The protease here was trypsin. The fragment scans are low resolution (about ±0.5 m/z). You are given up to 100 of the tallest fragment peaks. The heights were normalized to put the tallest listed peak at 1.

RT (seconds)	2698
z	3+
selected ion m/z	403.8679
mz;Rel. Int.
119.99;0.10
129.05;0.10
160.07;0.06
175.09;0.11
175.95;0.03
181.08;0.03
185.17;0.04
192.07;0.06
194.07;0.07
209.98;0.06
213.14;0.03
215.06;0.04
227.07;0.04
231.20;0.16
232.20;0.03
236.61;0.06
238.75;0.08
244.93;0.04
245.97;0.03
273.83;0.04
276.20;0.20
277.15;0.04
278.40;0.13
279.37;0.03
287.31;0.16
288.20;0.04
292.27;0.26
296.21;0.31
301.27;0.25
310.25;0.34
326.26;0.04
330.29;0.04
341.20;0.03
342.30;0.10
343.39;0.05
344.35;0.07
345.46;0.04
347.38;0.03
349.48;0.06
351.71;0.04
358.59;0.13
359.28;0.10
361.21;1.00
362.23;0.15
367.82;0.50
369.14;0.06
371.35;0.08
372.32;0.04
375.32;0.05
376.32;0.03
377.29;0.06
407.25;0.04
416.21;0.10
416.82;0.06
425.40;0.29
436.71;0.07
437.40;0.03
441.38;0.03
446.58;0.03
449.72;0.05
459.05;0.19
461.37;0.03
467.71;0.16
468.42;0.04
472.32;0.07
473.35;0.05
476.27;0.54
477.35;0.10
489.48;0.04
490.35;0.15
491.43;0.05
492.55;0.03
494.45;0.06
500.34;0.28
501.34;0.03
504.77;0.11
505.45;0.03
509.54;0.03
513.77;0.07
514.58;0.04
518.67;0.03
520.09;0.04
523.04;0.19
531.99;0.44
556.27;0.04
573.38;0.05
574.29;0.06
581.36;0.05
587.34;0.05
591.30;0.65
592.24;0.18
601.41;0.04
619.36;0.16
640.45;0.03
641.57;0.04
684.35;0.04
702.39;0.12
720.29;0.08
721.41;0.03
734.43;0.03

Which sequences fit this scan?
FKITEDDWR
How sure: secure
Also possible: none

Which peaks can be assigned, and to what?
ion	m/z
y1	175.09
y3 2+	238.75
b2	276.20
y4-H2O 2+	287.31
y4 2+	296.21
b5-H2O 2+	301.27
b5 2+	310.25
y2	361.21
y2 M+1	362.23
b6 2+	367.82
b7-H2O 2+	416.21
b7 2+	425.40
y7 2+	467.71
y3	476.27
y3 M+1	477.35
b4	490.35
b4 M+1	491.43
y8 2+	531.99
y4	591.30
y4 M+1	592.24
b5	619.36
y5	720.29
y5 M+1	721.41
b6	734.43

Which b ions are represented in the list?
b2, b4, b5, b6 and b7.

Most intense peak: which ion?
The peak at m/z 361.21 is assigned to y2, which represents the last 2 residues (WR), charge 1+.